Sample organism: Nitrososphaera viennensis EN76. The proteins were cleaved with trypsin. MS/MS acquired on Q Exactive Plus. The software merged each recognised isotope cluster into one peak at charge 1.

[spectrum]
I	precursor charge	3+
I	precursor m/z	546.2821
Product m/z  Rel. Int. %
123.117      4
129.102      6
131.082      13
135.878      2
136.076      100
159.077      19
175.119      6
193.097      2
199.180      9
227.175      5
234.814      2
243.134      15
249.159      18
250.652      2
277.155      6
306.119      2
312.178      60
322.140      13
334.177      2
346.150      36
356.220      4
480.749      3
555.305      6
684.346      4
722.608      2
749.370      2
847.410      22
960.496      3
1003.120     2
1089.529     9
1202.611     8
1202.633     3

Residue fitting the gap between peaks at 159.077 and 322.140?
The step is 163.063; tyrosine (Y) has residue mass 163.063 and matches it.

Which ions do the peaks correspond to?
175.12 = y(1), 312.18 = y(2), 555.31 = y(4), 684.35 = y(5), 847.41 = y(6), 960.50 = y(7), 480.75 = y(7)++, 1089.53 = y(8), 1202.61 = y(9), 159.08 = b(2), 322.14 = b(3), 131.08 = a(2), 199.18 = internal-IL-CO, 227.18 = internal-IL, 243.13 = internal-LE, 249.16 = internal-YI-CO, 277.16 = internal-YI, 334.18 = internal-GYI, 356.22 = internal-ILE, 136.08 = imm Y

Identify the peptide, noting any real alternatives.
TGYILEIYEKDHR
ID confidence: 99%